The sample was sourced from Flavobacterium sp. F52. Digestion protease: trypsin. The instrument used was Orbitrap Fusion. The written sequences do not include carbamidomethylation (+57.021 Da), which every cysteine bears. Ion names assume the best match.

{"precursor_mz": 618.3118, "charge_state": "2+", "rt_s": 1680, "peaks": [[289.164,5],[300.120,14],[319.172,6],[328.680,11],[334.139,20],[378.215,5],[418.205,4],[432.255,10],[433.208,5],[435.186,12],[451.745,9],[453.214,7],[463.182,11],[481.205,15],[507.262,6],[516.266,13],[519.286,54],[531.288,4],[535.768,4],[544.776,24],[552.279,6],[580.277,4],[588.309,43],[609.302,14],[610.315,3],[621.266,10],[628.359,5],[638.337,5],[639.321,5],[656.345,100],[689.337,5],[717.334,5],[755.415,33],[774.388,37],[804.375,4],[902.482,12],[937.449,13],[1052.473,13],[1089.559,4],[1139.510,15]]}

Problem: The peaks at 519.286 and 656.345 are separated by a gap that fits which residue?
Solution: The spacing of 137.059 matches histidine (H), whose residue mass is 137.059.

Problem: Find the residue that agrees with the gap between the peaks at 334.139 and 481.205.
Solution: The two peaks differ by 147.066; this matches phenylalanine (F), residue mass 147.068.

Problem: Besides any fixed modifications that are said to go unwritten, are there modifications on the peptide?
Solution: No modifications to list.

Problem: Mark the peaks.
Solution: 319.17 (y3), 432.26 (y4), 519.29 (y5), 656.35 (y6), 328.68 (y6 2+), 755.42 (y7), 902.48 (y8), 451.75 (y8 2+), 516.27 (y9 2+), 544.78 (y10 2+), 334.14 (b3), 481.21 (b4), 580.28 (b5), 717.33 (b6), 638.34 (y6-H2O), 639.32 (y6-NH3), 507.26 (y9-H2O 2+), 535.77 (y10-H2O 2+), 453.21 (a4), 552.28 (a5), 689.34 (a6), 609.30 (p-H2O 2+), 433.21 (int GEFV)

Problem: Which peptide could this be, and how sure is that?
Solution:
#1 FGEFVHSLSGR - 99%